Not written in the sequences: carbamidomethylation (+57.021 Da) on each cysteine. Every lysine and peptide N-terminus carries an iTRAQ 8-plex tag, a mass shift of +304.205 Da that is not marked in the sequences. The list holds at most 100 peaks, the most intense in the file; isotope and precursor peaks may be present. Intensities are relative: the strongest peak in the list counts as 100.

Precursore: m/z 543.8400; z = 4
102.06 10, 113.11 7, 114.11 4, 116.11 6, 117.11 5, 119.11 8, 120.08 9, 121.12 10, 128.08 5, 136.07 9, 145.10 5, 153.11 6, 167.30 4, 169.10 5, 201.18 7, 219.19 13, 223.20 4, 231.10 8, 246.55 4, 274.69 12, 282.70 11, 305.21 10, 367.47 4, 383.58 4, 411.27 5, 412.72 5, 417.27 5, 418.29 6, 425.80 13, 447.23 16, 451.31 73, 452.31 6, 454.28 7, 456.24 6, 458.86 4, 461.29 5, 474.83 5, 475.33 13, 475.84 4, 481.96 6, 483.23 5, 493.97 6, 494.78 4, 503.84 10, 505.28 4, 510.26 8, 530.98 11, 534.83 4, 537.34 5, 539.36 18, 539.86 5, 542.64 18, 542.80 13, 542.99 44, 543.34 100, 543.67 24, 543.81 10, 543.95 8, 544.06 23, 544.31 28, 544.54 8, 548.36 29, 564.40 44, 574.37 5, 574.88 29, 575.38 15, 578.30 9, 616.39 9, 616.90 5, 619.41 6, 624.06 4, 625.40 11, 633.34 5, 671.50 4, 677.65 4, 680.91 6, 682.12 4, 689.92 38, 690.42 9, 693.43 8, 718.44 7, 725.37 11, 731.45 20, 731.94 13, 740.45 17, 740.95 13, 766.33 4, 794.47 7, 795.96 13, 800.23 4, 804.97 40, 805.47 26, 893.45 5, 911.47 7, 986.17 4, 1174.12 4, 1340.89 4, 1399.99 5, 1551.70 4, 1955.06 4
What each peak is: y1 at 451.31 | y2 at 564.40 | y2(2+) at 282.70 | y3 at 693.43 | y4 at 794.47 | b1 at 418.29 | b2(2+) at 425.80 | b3(2+) at 475.33 | b4(2+) at 503.84 | b5(2+) at 539.36 | b6(2+) at 574.88 | b7(2+) at 625.40 | b8(2+) at 689.92 | b9(2+) at 740.45 | b10(2+) at 804.97 | b7-H2O(2+) at 616.39 | b8-H2O(2+) at 680.91 | b9-H2O(2+) at 731.45 | b10-H2O(2+) at 795.96 | internal-TE at 231.10 | imm(E) at 102.06 | intact tag at 305.21 | reporter ion at 113.11 | reporter ion at 114.11 | reporter ion at 116.11 | reporter ion at 117.11 | reporter ion at 119.11 | reporter ion at 121.12 | y1+i at 452.31 | b3(2+)+i at 475.84 | b5(2+)+i at 539.86 | b6(2+)+i at 575.38 | b7-H2O(2+)+i at 616.90 | b8(2+)+i at 690.42 | b9(2+)+i at 740.95 | b10(2+)+i at 805.47
Peptide: IKVGAATETELK
Estimated confidence: 99%
Theoretical neutral mass: 2171.3293 Da | Source protein: 60 kDa chaperonin (PTTT1_LOCUS29181, A0A8J9X3L6) | Residues: 242-253 | Neutral mass: 2171.331 Da

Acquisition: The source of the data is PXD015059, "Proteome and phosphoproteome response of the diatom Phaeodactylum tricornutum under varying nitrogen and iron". Sample from Phaeodactylum tricornutum. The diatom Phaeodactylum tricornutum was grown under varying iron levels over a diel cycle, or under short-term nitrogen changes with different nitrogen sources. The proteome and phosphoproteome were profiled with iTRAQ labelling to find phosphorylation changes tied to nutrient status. Experimental condition: material: cells. Cleaved with trypsin. Analysis was carried out on LTQ Orbitrap Velos.